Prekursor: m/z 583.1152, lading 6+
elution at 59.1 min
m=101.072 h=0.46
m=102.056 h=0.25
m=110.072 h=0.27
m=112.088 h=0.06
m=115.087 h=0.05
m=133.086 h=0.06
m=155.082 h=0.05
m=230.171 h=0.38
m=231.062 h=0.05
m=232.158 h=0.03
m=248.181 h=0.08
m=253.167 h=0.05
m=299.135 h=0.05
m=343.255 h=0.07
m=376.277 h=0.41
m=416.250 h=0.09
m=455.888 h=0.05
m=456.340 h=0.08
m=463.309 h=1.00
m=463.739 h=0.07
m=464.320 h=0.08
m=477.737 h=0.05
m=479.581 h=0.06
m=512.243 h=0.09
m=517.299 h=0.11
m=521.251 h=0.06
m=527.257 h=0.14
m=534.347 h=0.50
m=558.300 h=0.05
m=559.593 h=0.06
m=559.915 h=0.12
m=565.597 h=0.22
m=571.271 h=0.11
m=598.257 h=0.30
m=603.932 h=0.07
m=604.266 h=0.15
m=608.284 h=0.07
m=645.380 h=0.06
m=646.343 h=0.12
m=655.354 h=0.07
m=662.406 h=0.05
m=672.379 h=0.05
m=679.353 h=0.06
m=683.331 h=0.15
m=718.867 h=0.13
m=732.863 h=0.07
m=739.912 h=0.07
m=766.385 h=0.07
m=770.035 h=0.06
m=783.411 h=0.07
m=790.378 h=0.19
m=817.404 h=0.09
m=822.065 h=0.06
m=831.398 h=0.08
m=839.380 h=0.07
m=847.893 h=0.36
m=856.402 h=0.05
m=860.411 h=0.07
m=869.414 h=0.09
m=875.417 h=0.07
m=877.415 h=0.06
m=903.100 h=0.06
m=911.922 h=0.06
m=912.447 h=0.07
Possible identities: {"(+229.16)-WTEGGGHS(+79.97)REGVDDQESLRPSNQQASK(+229.16)": 0.99}
Modified residues: a TMT 6/10/11-plex tag on the N-terminus, phosphorylation on S8 and a TMT 6/10/11-plex tag on K27
Elemental formula: C136[13C]8H228N43[15N]2O54P
Error: +1.4 ppm
Intensity explained: 65%
Protein's organism: Mus musculus
Measured neutral mass: 3492.648 Da
Peak labels: 101.072 -> imm(Q), 102.056 -> imm(E), 110.072 -> imm(H), 112.088 -> imm(R-NH3), 230.171 -> intact tag, 231.062 -> internal DD, 232.158 -> y2++, 299.135 -> internal PSN, 376.277 -> y1, 416.250 -> b1, 463.309 -> y2, 477.737 -> b7++, 512.243 -> b8-H3PO4++, 517.299 -> b2, 534.347 -> y3, 559.915 -> b13+++, 598.257 -> b14+++, 645.380 -> y4-NH3, 646.343 -> b3, 662.406 -> y4, 683.331 -> b11-H3PO4++, 732.863 -> b12-H3PO4++, 790.378 -> b13-H3PO4++, 817.404 -> b6, 847.893 -> b14-H3PO4++, 911.922 -> b15-H3PO4++

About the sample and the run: Origin (species): Mus musculus. Conditions of this sample: method: TMT labelled, phosphopeptide enrichment, LC-MS/MS. The protein sample was treated with trypsin for digestion. The spectra were recorded with HCD fragmentation.